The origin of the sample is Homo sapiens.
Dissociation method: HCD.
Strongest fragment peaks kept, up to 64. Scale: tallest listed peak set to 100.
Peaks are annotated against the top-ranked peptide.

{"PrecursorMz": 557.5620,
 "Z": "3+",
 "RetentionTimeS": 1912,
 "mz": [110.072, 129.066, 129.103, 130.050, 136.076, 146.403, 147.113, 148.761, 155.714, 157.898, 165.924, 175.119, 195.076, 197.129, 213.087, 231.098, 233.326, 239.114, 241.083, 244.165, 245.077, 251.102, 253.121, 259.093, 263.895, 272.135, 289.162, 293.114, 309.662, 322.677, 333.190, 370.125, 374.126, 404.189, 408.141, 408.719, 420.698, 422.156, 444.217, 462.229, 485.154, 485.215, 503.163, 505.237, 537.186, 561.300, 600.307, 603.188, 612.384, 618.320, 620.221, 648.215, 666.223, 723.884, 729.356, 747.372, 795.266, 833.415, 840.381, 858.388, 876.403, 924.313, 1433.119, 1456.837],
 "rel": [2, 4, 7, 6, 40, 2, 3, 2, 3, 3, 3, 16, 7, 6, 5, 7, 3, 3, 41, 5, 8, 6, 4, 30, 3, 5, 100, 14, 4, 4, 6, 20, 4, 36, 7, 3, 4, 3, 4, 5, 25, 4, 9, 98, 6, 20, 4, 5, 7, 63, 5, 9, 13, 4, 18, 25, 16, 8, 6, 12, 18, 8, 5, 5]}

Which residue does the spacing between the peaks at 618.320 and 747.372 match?
Delta = 129.052; match: glutamate (E) (residue mass 129.043).

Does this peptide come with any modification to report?
The answer is no.

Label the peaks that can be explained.
| m/z | ion |
|---|---|
| 136.076 | imm Y |
| 175.119 | y1 |
| 231.098 | a2 |
| 241.083 | b2-H2O |
| 245.077 | int(ED) |
| 253.121 | y4(2+) |
| 259.093 | b2 |
| 272.135 | y2-NH3 |
| 289.162 | y2 |
| 293.114 | int(YE) |
| 309.662 | y5(2+) |
| 370.125 | b3-H2O |
| 404.189 | y3 |
| 408.141 | int(EDY) |
| 422.156 | int(YEE) |
| 485.154 | b4-H2O |
| 503.163 | b4 |
| 505.237 | y4 |
| 537.186 | int(EEDY) |
| 600.307 | y5-H2O |
| 618.320 | y5 |
| 648.215 | b5-H2O |
| 666.223 | b5 |
| 729.356 | y6-H2O |
| 747.372 | y6 |
| 795.266 | b6 |
| 858.388 | y7-H2O |
| 876.403 | y7 |
| 924.313 | b7 |

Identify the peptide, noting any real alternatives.
EEEDYEEELTDNR 0.99

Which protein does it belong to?
Voltage-dependent L-type calcium channel subunit beta-1 (CACNB1, Q02641), residues 551 to 563.

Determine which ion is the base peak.
m/z: 289.162 | Ion: y2 | Description: the last 2 residues (NR), charge 1+

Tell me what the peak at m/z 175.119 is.
The peak at m/z 175.119 is the ion y1, which here means the last residue (R), charge 1+.

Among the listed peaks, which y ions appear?
y1, y2, y3, y4, y5, y6 and y7.